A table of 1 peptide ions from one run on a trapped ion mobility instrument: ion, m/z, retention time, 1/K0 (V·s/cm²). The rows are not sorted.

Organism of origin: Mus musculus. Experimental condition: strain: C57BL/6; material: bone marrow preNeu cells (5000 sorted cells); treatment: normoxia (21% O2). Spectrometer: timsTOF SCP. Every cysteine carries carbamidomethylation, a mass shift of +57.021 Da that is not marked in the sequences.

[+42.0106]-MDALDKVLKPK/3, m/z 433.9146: 24.1 min, 1/K0 0.750